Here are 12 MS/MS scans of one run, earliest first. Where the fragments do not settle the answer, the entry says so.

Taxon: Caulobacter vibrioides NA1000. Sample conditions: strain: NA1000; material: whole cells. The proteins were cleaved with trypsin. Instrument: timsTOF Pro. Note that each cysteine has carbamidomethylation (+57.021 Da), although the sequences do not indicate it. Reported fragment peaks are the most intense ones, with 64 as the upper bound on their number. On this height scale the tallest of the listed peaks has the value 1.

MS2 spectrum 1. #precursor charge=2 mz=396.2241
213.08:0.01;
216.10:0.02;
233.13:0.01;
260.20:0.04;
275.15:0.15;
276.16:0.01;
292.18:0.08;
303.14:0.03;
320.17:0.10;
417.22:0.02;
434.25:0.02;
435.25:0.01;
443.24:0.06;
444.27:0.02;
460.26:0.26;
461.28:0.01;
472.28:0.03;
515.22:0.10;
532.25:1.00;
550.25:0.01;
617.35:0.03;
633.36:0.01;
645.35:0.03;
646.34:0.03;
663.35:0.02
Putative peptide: no reliable match

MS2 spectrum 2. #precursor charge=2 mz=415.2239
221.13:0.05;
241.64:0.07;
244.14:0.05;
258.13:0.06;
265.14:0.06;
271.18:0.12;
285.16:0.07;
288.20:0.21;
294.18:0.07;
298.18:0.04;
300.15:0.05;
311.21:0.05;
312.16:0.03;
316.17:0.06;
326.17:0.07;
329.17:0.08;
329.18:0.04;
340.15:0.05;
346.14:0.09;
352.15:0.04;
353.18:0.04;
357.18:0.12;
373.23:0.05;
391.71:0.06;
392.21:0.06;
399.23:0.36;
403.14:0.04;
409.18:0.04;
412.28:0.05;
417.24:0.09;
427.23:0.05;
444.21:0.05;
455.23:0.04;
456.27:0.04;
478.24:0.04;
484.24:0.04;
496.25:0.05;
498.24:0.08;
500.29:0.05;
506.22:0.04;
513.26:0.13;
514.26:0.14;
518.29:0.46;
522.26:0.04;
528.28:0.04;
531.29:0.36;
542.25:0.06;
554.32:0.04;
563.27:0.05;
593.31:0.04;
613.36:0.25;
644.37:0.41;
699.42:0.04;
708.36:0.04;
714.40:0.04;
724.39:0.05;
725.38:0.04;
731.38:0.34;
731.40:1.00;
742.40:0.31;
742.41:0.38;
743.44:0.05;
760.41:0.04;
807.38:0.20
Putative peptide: unknown

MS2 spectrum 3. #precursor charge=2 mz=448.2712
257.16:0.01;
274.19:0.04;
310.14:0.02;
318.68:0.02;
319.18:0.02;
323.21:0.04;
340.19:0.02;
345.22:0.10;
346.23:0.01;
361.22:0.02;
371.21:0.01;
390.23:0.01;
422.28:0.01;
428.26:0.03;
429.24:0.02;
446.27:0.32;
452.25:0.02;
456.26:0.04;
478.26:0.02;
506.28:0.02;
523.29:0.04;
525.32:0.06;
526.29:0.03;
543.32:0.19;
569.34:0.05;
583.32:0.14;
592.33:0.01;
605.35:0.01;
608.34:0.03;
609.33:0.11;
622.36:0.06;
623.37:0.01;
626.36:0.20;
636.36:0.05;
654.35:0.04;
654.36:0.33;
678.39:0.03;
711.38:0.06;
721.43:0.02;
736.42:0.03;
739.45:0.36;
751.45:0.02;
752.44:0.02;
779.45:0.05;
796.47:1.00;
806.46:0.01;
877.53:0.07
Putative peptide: no peptide assigned

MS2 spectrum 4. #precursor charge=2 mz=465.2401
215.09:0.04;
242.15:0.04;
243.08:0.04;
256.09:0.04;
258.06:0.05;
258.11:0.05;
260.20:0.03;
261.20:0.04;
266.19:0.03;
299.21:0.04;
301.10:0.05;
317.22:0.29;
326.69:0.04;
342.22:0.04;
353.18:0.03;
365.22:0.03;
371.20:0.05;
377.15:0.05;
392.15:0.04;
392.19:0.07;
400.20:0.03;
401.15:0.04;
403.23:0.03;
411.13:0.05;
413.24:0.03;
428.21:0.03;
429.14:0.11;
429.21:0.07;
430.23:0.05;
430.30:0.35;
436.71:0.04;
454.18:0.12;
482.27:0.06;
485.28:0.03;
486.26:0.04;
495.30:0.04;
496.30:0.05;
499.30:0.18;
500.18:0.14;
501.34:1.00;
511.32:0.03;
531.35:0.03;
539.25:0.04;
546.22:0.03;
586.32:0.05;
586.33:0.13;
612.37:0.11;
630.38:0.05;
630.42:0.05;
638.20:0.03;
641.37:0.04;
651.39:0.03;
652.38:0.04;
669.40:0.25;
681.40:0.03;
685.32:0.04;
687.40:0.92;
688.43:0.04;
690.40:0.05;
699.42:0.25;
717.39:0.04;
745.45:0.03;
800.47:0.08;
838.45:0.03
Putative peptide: [Glu->pyro-Glu]-EMGEALGLK, 0.75
Fragment annotation:
215.09:0.04 a2;
242.15:0.04 int(ALG);
243.08:0.04 b2;
256.09:0.04 unassigned;
258.06:0.05 unassigned;
258.11:0.05 int(GEA);
260.20:0.03 y2;
261.20:0.04 unassigned;
266.19:0.03 unassigned;
299.21:0.04 y3-H2O;
301.10:0.05 unassigned;
317.22:0.29 y3;
326.69:0.04 unassigned;
342.22:0.04 unassigned;
353.18:0.03 unassigned;
365.22:0.03 unassigned;
371.20:0.05 unassigned;
377.15:0.05 unassigned;
392.15:0.04 unassigned;
392.19:0.07 unassigned;
400.20:0.03 unassigned;
401.15:0.04 a4;
403.23:0.03 unassigned;
411.13:0.05 b4-H2O;
413.24:0.03 unassigned;
428.21:0.03 unassigned;
429.14:0.11 b4;
429.21:0.07 unassigned;
430.23:0.05 unassigned;
430.30:0.35 y4;
436.71:0.04 unassigned;
454.18:0.12 unassigned;
482.27:0.06 unassigned;
485.28:0.03 unassigned;
486.26:0.04 unassigned;
495.30:0.04 unassigned;
496.30:0.05 unassigned;
499.30:0.18 unassigned;
500.18:0.14 b5;
501.34:1.00 y5;
511.32:0.03 unassigned;
531.35:0.03 unassigned;
539.25:0.04 unassigned;
546.22:0.03 unassigned;
586.32:0.05 unassigned;
586.33:0.13 unassigned;
612.37:0.11 y6-H2O;
630.38:0.05 y6;
630.42:0.05 unassigned;
638.20:0.03 unassigned;
641.37:0.04 unassigned;
651.39:0.03 unassigned;
652.38:0.04 unassigned;
669.40:0.25 y7-H2O;
681.40:0.03 unassigned;
685.32:0.04 unassigned;
687.40:0.92 y7;
688.43:0.04 unassigned;
690.40:0.05 unassigned;
699.42:0.25 unassigned;
717.39:0.04 unassigned;
745.45:0.03 unassigned;
800.47:0.08 unassigned;
838.45:0.03 unassigned

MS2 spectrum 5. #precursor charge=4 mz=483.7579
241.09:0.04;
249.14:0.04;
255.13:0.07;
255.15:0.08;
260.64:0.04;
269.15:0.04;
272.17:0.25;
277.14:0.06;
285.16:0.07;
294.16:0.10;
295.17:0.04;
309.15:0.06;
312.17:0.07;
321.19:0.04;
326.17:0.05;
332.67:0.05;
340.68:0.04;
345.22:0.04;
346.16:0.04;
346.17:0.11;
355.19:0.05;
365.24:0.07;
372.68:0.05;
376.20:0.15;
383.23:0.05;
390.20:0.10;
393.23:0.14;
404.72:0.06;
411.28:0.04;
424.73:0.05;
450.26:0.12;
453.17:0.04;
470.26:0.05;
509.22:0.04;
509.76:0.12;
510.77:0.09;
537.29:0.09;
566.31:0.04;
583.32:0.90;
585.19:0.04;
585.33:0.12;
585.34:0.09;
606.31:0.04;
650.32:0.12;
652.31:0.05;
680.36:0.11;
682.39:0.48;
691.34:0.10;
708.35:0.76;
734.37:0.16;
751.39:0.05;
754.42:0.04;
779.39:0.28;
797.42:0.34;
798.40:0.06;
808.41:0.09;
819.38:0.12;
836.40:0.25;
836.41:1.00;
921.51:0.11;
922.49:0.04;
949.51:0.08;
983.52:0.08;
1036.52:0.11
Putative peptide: RHVGSNGAGLSVDVDT[Dehydrated]IPR, 0.55; RHVGSNGAGLSVDVD[Dehydrated]TIPR, 0.30
Same sequence; the site is what is uncertain.
Fragment annotation (best match):
241.09:0.04 unassigned;
249.14:0.04 unassigned;
255.13:0.07 unassigned;
255.15:0.08 y2-NH3;
260.64:0.04 unassigned;
269.15:0.04 b5 2+;
272.17:0.25 y2;
277.14:0.06 b2-NH3;
285.16:0.07 unassigned;
294.16:0.10 b2;
295.17:0.04 unassigned;
309.15:0.06 unassigned;
312.17:0.07 unassigned;
321.19:0.04 unassigned;
326.17:0.05 b6 2+;
332.67:0.05 unassigned;
340.68:0.04 unassigned;
345.22:0.04 unassigned;
346.16:0.04 unassigned;
346.17:0.11 b7-NH3 2+;
355.19:0.05 unassigned;
365.24:0.07 a3;
372.68:0.05 unassigned;
376.20:0.15 b3-NH3;
383.23:0.05 unassigned;
390.20:0.10 b8 2+;
393.23:0.14 b3;
404.72:0.06 unassigned;
411.28:0.04 unassigned;
424.73:0.05 unassigned;
450.26:0.12 b4;
453.17:0.04 unassigned;
470.26:0.05 unassigned;
509.22:0.04 unassigned;
509.76:0.12 b11-H2O 2+;
510.77:0.09 unassigned;
537.29:0.09 b5;
566.31:0.04 unassigned;
583.32:0.90 y5;
585.19:0.04 unassigned;
585.33:0.12 unassigned;
585.34:0.09 unassigned;
606.31:0.04 unassigned;
650.32:0.12 unassigned;
652.31:0.05 unassigned;
680.36:0.11 unassigned;
682.39:0.48 y6;
691.34:0.10 b7-NH3;
708.35:0.76 b7;
734.37:0.16 unassigned;
751.39:0.05 a8;
754.42:0.04 unassigned;
779.39:0.28 b8;
797.42:0.34 y7;
798.40:0.06 unassigned;
808.41:0.09 a9;
819.38:0.12 b9-NH3;
836.40:0.25 unassigned;
836.41:1.00 b9;
921.51:0.11 unassigned;
922.49:0.04 unassigned;
949.51:0.08 unassigned;
983.52:0.08 y9;
1036.52:0.11 b11

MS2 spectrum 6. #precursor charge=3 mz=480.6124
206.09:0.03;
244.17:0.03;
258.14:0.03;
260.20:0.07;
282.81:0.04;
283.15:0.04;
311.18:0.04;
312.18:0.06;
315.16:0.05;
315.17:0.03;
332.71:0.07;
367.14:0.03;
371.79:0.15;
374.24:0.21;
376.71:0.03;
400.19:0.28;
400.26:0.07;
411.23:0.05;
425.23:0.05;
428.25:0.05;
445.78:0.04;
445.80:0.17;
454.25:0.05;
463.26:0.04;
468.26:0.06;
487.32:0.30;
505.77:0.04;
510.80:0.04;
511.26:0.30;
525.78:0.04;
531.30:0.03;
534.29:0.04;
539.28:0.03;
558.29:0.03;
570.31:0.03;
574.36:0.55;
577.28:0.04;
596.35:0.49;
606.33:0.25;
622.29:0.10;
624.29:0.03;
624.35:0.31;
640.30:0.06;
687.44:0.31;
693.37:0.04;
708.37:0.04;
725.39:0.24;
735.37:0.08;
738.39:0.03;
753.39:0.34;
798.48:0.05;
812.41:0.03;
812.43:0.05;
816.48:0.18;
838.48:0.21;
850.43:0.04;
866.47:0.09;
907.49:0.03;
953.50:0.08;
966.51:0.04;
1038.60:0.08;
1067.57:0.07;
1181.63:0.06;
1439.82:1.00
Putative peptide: [Glu->pyro-Glu]-ERDKLELSLGGIK, 0.35
Fragment annotation:
206.09:0.03 unassigned;
244.17:0.03 y5 2+;
258.14:0.03 int(SLG);
260.20:0.07 y2;
282.81:0.04 unassigned;
283.15:0.04 unassigned;
311.18:0.04 unassigned;
312.18:0.06 unassigned;
315.16:0.05 int(SLGG);
315.17:0.03 unassigned;
332.71:0.07 unassigned;
367.14:0.03 unassigned;
371.79:0.15 unassigned;
374.24:0.21 y4;
376.71:0.03 unassigned;
400.19:0.28 unassigned;
400.26:0.07 unassigned;
411.23:0.05 unassigned;
425.23:0.05 b7-NH3 2+;
428.25:0.05 unassigned;
445.78:0.04 unassigned;
445.80:0.17 unassigned;
454.25:0.05 unassigned;
463.26:0.04 unassigned;
468.26:0.06 b8-H2O 2+;
487.32:0.30 y5;
505.77:0.04 unassigned;
510.80:0.04 unassigned;
511.26:0.30 b4;
525.78:0.04 unassigned;
531.30:0.03 unassigned;
534.29:0.04 unassigned;
539.28:0.03 unassigned;
558.29:0.03 unassigned;
570.31:0.03 unassigned;
574.36:0.55 y6;
577.28:0.04 unassigned;
596.35:0.49 a5;
606.33:0.25 b5-H2O;
622.29:0.10 unassigned;
624.29:0.03 unassigned;
624.35:0.31 b5;
640.30:0.06 unassigned;
687.44:0.31 y7;
693.37:0.04 unassigned;
708.37:0.04 unassigned;
725.39:0.24 a6;
735.37:0.08 unassigned;
738.39:0.03 unassigned;
753.39:0.34 b6;
798.48:0.05 unassigned;
812.41:0.03 unassigned;
812.43:0.05 unassigned;
816.48:0.18 y8;
838.48:0.21 a7;
850.43:0.04 unassigned;
866.47:0.09 b7;
907.49:0.03 unassigned;
953.50:0.08 b8;
966.51:0.04 unassigned;
1038.60:0.08 unassigned;
1067.57:0.07 unassigned;
1181.63:0.06 unassigned;
1439.82:1.00 precursor

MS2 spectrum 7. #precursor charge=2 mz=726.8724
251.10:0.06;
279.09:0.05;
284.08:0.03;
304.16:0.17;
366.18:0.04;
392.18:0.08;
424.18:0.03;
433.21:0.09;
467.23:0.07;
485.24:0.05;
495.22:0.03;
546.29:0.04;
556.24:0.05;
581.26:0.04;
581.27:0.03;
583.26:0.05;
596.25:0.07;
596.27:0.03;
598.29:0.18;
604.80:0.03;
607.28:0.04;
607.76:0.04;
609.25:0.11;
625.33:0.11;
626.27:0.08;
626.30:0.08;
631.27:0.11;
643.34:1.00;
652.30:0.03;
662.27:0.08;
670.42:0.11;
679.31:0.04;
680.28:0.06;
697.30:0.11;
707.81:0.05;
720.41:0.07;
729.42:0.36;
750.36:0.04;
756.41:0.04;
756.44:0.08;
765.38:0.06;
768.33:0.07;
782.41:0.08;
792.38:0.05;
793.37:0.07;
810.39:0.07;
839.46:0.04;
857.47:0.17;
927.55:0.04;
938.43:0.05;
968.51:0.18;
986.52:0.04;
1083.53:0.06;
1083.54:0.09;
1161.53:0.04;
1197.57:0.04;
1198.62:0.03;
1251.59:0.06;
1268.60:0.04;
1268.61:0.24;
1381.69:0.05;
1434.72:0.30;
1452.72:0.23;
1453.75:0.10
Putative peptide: AIANDE[Dehydrated]TLPLEER, 0.55; AIAND[Dehydrated]ETLPLEER, 0.30
Same sequence; the site is what is uncertain.
Fragment annotation (best match):
251.10:0.06 unassigned;
279.09:0.05 unassigned;
284.08:0.03 unassigned;
304.16:0.17 y2;
366.18:0.04 unassigned;
392.18:0.08 unassigned;
424.18:0.03 unassigned;
433.21:0.09 y3;
467.23:0.07 b5-H2O;
485.24:0.05 b5;
495.22:0.03 unassigned;
546.29:0.04 y4;
556.24:0.05 unassigned;
581.26:0.04 unassigned;
581.27:0.03 unassigned;
583.26:0.05 unassigned;
596.25:0.07 unassigned;
596.27:0.03 b6;
598.29:0.18 unassigned;
604.80:0.03 unassigned;
607.28:0.04 unassigned;
607.76:0.04 unassigned;
609.25:0.11 unassigned;
625.33:0.11 y5-H2O;
626.27:0.08 unassigned;
626.30:0.08 y11-NH3 2+;
631.27:0.11 unassigned;
643.34:1.00 y5;
652.30:0.03 unassigned;
662.27:0.08 unassigned;
670.42:0.11 unassigned;
679.31:0.04 b7-H2O;
680.28:0.06 b7-NH3;
697.30:0.11 unassigned;
707.81:0.05 unassigned;
720.41:0.07 unassigned;
729.42:0.36 unassigned;
750.36:0.04 unassigned;
756.41:0.04 unassigned;
756.44:0.08 unassigned;
765.38:0.06 unassigned;
768.33:0.07 unassigned;
782.41:0.08 unassigned;
792.38:0.05 unassigned;
793.37:0.07 b8-NH3;
810.39:0.07 b8;
839.46:0.04 y7-H2O;
857.47:0.17 y7;
927.55:0.04 unassigned;
938.43:0.05 unassigned;
968.51:0.18 y8;
986.52:0.04 unassigned;
1083.53:0.06 y9;
1083.54:0.09 unassigned;
1161.53:0.04 unassigned;
1197.57:0.04 y10;
1198.62:0.03 unassigned;
1251.59:0.06 y11-NH3;
1268.60:0.04 unassigned;
1268.61:0.24 y11;
1381.69:0.05 y12;
1434.72:0.30 unassigned;
1452.72:0.23 unassigned;
1453.75:0.10 unassigned

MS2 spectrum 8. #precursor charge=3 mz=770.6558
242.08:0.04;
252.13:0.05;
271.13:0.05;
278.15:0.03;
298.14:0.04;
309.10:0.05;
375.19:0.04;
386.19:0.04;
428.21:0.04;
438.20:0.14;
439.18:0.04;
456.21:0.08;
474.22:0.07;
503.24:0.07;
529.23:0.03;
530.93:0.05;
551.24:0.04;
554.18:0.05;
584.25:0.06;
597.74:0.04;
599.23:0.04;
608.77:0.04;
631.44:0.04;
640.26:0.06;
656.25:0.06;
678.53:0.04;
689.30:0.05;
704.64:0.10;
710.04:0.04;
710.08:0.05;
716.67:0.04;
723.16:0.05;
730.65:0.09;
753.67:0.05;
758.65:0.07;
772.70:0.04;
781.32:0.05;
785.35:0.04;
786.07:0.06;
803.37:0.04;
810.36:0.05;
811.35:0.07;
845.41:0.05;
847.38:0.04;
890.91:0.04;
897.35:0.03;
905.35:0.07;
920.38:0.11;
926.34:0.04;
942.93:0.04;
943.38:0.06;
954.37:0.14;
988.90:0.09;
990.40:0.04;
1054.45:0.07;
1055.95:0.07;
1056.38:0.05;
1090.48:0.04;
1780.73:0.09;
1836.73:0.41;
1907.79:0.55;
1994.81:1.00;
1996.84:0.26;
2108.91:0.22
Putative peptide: DSLSAGCDVVLHCN[Deamidated]GDMAEMK, 0.80
Fragment annotation:
242.08:0.04 unassigned;
252.13:0.05 unassigned;
271.13:0.05 unassigned;
278.15:0.03 y2;
298.14:0.04 b3-H2O;
309.10:0.05 unassigned;
375.19:0.04 unassigned;
386.19:0.04 unassigned;
428.21:0.04 unassigned;
438.20:0.14 unassigned;
439.18:0.04 unassigned;
456.21:0.08 b5-H2O;
474.22:0.07 b5;
503.24:0.07 unassigned;
529.23:0.03 unassigned;
530.93:0.05 unassigned;
551.24:0.04 unassigned;
554.18:0.05 unassigned;
584.25:0.06 unassigned;
597.74:0.04 unassigned;
599.23:0.04 unassigned;
608.77:0.04 unassigned;
631.44:0.04 unassigned;
640.26:0.06 unassigned;
656.25:0.06 unassigned;
678.53:0.04 unassigned;
689.30:0.05 unassigned;
704.64:0.10 unassigned;
710.04:0.04 unassigned;
710.08:0.05 unassigned;
716.67:0.04 unassigned;
723.16:0.05 unassigned;
730.65:0.09 unassigned;
753.67:0.05 unassigned;
758.65:0.07 unassigned;
772.70:0.04 unassigned;
781.32:0.05 y7;
785.35:0.04 unassigned;
786.07:0.06 unassigned;
803.37:0.04 unassigned;
810.36:0.05 y14 2+;
811.35:0.07 unassigned;
845.41:0.05 unassigned;
847.38:0.04 unassigned;
890.91:0.04 unassigned;
897.35:0.03 unassigned;
905.35:0.07 b9;
920.38:0.11 unassigned;
926.34:0.04 unassigned;
942.93:0.04 unassigned;
943.38:0.06 b18-H2O 2+;
954.37:0.14 y17 2+;
988.90:0.09 y18-H2O 2+;
990.40:0.04 unassigned;
1054.45:0.07 y19 2+;
1055.95:0.07 unassigned;
1056.38:0.05 y9;
1090.48:0.04 unassigned;
1780.73:0.09 unassigned;
1836.73:0.41 y16;
1907.79:0.55 y17;
1994.81:1.00 y18;
1996.84:0.26 unassigned;
2108.91:0.22 unassigned

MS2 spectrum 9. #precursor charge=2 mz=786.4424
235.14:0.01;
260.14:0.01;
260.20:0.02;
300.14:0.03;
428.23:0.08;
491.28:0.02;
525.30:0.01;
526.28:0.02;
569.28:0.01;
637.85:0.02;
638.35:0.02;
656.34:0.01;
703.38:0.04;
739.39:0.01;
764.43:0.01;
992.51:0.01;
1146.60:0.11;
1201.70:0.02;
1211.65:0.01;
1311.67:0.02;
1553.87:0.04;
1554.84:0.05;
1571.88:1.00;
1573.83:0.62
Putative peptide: LGAEVRPVSSGTGTLK, 0.60
Fragment annotation:
235.14:0.01 unassigned;
260.14:0.01 unassigned;
260.20:0.02 y2;
300.14:0.03 unassigned;
428.23:0.08 unassigned;
491.28:0.02 unassigned;
525.30:0.01 unassigned;
526.28:0.02 unassigned;
569.28:0.01 unassigned;
637.85:0.02 unassigned;
638.35:0.02 unassigned;
656.34:0.01 unassigned;
703.38:0.04 unassigned;
739.39:0.01 unassigned;
764.43:0.01 unassigned;
992.51:0.01 unassigned;
1146.60:0.11 unassigned;
1201.70:0.02 y12;
1211.65:0.01 b13;
1311.67:0.02 unassigned;
1553.87:0.04 unassigned;
1554.84:0.05 unassigned;
1571.88:1.00 precursor;
1573.83:0.62 unassigned

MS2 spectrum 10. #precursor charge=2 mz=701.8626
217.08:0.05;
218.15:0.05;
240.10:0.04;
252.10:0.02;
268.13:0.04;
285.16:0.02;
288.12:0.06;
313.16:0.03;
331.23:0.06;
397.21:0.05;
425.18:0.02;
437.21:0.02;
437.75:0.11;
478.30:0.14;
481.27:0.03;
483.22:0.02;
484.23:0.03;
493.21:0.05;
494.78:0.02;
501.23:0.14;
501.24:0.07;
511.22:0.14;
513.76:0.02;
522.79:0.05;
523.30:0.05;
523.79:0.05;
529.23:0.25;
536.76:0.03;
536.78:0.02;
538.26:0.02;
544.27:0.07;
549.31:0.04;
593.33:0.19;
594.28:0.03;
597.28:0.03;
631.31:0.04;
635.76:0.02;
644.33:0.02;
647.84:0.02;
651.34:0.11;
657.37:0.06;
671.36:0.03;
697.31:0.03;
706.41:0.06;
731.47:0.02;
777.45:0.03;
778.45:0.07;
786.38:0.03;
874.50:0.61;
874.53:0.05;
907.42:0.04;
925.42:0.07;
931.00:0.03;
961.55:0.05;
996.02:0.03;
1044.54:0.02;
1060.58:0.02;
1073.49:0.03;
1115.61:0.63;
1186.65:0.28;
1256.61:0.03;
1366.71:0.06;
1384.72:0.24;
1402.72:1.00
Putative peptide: TDAAT[Dehydrated]SPALDFIAK, 0.90
Precursor error: -2.4 ppm | Bonds covered: 13 of 13 | Order not fixed by the main ion series: none
Fragment annotation:
217.08:0.05 b2;
218.15:0.05 y2;
240.10:0.04 unassigned;
252.10:0.02 unassigned;
268.13:0.04 int(T[Dehydrated]SP);
285.16:0.02 unassigned;
288.12:0.06 b3;
313.16:0.03 unassigned;
331.23:0.06 y3;
397.21:0.05 int(PALD);
425.18:0.02 unassigned;
437.21:0.02 unassigned;
437.75:0.11 y8 2+;
478.30:0.14 y4;
481.27:0.03 y9 2+;
483.22:0.02 unassigned;
484.23:0.03 unassigned;
493.21:0.05 unassigned;
494.78:0.02 unassigned;
501.23:0.14 a6;
501.24:0.07 unassigned;
511.22:0.14 b6-H2O;
513.76:0.02 unassigned;
522.79:0.05 y10 2+;
523.30:0.05 y10 2+ iso1;
523.79:0.05 unassigned;
529.23:0.25 b6;
536.76:0.03 unassigned;
536.78:0.02 unassigned;
538.26:0.02 unassigned;
544.27:0.07 int(PALDF);
549.31:0.04 y11-H2O 2+;
593.33:0.19 y5;
594.28:0.03 unassigned;
597.28:0.03 unassigned;
631.31:0.04 unassigned;
635.76:0.02 unassigned;
644.33:0.02 unassigned;
647.84:0.02 unassigned;
651.34:0.11 y13 2+;
657.37:0.06 int(PALDFI);
671.36:0.03 unassigned;
697.31:0.03 b8;
706.41:0.06 y6;
731.47:0.02 unassigned;
777.45:0.03 y7;
778.45:0.07 unassigned;
786.38:0.03 unassigned;
874.50:0.61 y8;
874.53:0.05 unassigned;
907.42:0.04 b10-H2O;
925.42:0.07 b10;
931.00:0.03 unassigned;
961.55:0.05 y9;
996.02:0.03 unassigned;
1044.54:0.02 unassigned;
1060.58:0.02 unassigned;
1073.49:0.03 unassigned;
1115.61:0.63 y11;
1186.65:0.28 y12;
1256.61:0.03 b13;
1366.71:0.06 unassigned;
1384.72:0.24 unassigned;
1402.72:1.00 precursor

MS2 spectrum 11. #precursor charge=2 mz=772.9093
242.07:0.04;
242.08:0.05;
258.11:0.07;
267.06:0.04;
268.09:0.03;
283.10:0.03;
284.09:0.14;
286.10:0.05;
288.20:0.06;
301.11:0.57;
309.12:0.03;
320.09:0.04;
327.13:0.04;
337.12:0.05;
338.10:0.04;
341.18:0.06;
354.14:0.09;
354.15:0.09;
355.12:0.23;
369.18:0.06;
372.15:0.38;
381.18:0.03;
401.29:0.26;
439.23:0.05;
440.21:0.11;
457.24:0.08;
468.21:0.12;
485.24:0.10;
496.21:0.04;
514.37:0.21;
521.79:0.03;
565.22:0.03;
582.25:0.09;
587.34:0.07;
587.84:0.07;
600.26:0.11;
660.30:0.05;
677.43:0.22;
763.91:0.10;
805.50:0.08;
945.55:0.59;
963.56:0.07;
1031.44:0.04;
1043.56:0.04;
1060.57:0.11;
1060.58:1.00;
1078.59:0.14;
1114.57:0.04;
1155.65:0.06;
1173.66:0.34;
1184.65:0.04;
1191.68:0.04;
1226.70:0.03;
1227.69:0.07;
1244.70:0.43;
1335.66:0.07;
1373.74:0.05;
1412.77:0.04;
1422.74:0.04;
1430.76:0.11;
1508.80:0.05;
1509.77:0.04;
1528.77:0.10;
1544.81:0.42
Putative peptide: NGEALDGT[Dehydrated]QYILIR, 0.85
Precursor error: +3.0 ppm | Bonds covered: 11 of 13 | Order not fixed by the main ion series: G7-T8, I13-R14
Fragment annotation:
242.07:0.04 unassigned;
242.08:0.05 unassigned;
258.11:0.07 int(GEA);
267.06:0.04 unassigned;
268.09:0.03 unassigned;
283.10:0.03 b3-H2O;
284.09:0.14 b3-NH3;
286.10:0.05 unassigned;
288.20:0.06 y2;
301.11:0.57 b3;
309.12:0.03 unassigned;
320.09:0.04 unassigned;
327.13:0.04 unassigned;
337.12:0.05 unassigned;
338.10:0.04 unassigned;
341.18:0.06 unassigned;
354.14:0.09 b4-H2O;
354.15:0.09 unassigned;
355.12:0.23 b4-NH3;
369.18:0.06 int(LDGT[Dehydrated]);
372.15:0.38 b4;
381.18:0.03 unassigned;
401.29:0.26 y3;
439.23:0.05 unassigned;
440.21:0.11 unassigned;
457.24:0.08 a5;
468.21:0.12 b5-NH3;
485.24:0.10 b5;
496.21:0.04 unassigned;
514.37:0.21 y4;
521.79:0.03 y9-H2O 2+;
565.22:0.03 unassigned;
582.25:0.09 b6-H2O;
587.34:0.07 y10 2+;
587.84:0.07 unassigned;
600.26:0.11 b6;
660.30:0.05 unassigned;
677.43:0.22 y5;
763.91:0.10 precursor-H2O 2+;
805.50:0.08 y6;
945.55:0.59 y8;
963.56:0.07 unassigned;
1031.44:0.04 b10;
1043.56:0.04 y9-NH3;
1060.57:0.11 unassigned;
1060.58:1.00 y9;
1078.59:0.14 unassigned;
1114.57:0.04 unassigned;
1155.65:0.06 y10-H2O;
1173.66:0.34 y10;
1184.65:0.04 unassigned;
1191.68:0.04 unassigned;
1226.70:0.03 y11-H2O;
1227.69:0.07 y11-NH3;
1244.70:0.43 y11;
1335.66:0.07 unassigned;
1373.74:0.05 y12;
1412.77:0.04 y13-H2O;
1422.74:0.04 unassigned;
1430.76:0.11 y13;
1508.80:0.05 unassigned;
1509.77:0.04 unassigned;
1528.77:0.10 unassigned;
1544.81:0.42 precursor

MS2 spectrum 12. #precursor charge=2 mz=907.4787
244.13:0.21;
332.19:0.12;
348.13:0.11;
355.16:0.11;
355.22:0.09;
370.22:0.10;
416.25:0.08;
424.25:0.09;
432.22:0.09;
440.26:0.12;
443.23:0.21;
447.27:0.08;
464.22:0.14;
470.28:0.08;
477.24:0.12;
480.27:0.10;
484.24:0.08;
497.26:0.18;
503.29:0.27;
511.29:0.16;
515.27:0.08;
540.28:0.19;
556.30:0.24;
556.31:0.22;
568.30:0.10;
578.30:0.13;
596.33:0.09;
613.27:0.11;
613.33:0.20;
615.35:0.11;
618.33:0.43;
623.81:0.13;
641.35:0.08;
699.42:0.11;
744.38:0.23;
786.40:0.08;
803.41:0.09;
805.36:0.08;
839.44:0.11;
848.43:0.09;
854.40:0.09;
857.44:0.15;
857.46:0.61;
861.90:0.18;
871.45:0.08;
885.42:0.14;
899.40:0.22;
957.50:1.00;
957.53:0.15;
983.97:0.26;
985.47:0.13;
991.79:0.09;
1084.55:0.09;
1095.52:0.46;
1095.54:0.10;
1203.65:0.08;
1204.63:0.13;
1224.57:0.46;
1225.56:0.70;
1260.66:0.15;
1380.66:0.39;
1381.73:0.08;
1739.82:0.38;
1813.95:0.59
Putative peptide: SGVAQLGMIPIEN[Deamidated]SIAGR, 0.98
Precursor error: +1.4 ppm | Bonds covered: 9 of 17 | Order not fixed by the main ion series: S1-V3, A4-Q5, P10-E12, I15-R18
Fragment annotation:
244.13:0.21 b3;
332.19:0.12 unassigned;
348.13:0.11 unassigned;
355.16:0.11 unassigned;
355.22:0.09 unassigned;
370.22:0.10 unassigned;
416.25:0.08 y4;
424.25:0.09 unassigned;
432.22:0.09 unassigned;
440.26:0.12 unassigned;
443.23:0.21 b5;
447.27:0.08 unassigned;
464.22:0.14 unassigned;
470.28:0.08 unassigned;
477.24:0.12 unassigned;
480.27:0.10 unassigned;
484.24:0.08 unassigned;
497.26:0.18 unassigned;
503.29:0.27 y5;
511.29:0.16 unassigned;
515.27:0.08 unassigned;
540.28:0.19 unassigned;
556.30:0.24 unassigned;
556.31:0.22 b6;
568.30:0.10 unassigned;
578.30:0.13 unassigned;
596.33:0.09 unassigned;
613.27:0.11 unassigned;
613.33:0.20 b7;
615.35:0.11 unassigned;
618.33:0.43 y6;
623.81:0.13 unassigned;
641.35:0.08 unassigned;
699.42:0.11 unassigned;
744.38:0.23 b8;
786.40:0.08 unassigned;
803.41:0.09 unassigned;
805.36:0.08 unassigned;
839.44:0.11 b9-H2O;
848.43:0.09 unassigned;
854.40:0.09 unassigned;
857.44:0.15 unassigned;
857.46:0.61 b9;
861.90:0.18 unassigned;
871.45:0.08 unassigned;
885.42:0.14 unassigned;
899.40:0.22 unassigned;
957.50:1.00 y9;
957.53:0.15 unassigned;
983.97:0.26 unassigned;
985.47:0.13 unassigned;
991.79:0.09 unassigned;
1084.55:0.09 unassigned;
1095.52:0.46 unassigned;
1095.54:0.10 unassigned;
1203.65:0.08 unassigned;
1204.63:0.13 unassigned;
1224.57:0.46 unassigned;
1225.56:0.70 unassigned;
1260.66:0.15 unassigned;
1380.66:0.39 b14-H2O;
1381.73:0.08 unassigned;
1739.82:0.38 unassigned;
1813.95:0.59 precursor